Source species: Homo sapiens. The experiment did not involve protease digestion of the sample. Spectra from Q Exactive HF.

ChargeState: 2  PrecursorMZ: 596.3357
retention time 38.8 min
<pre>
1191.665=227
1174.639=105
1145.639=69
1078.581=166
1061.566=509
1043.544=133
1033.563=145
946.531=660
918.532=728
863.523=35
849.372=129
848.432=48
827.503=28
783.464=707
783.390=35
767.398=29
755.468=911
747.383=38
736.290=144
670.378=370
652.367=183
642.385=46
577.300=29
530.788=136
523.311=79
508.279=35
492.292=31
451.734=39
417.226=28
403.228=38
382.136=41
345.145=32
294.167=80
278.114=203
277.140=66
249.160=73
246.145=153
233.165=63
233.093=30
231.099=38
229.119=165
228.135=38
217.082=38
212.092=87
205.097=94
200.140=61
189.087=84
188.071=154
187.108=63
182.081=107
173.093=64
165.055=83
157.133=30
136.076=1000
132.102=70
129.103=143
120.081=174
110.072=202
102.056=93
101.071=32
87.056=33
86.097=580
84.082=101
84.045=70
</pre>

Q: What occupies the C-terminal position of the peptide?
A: That is leucine or isoleucine (L/I).

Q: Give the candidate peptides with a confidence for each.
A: HRTKFIYNL
ID confidence: secure

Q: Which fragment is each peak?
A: 136.076 Y immonium, 755.468 a6, 918.532 a7, 783.464 b6, 946.531 b7, 86.097 L/I immonium, 670.378 b5, 1191.665 p, 278.114 int. YN, 110.072 H immonium, 652.367 b5-H2O, 120.081 F immonium, 229.119 y2-NH3, 246.145 y2, 530.788 b8(2+), 1043.544 b8-NH3, 84.082 K-NH3 immonium, 294.167 b2, 523.311 b4, 132.102 y1, 277.140 b2-NH3, 642.385 a5, 228.135 y2-H2O, 87.056 N immonium

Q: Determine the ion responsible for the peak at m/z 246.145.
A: It is y2 at m/z 246.145: the last 2 residues (NL), charge 1+.

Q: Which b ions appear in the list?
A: b2, b4, b5, b6, b7 and b8.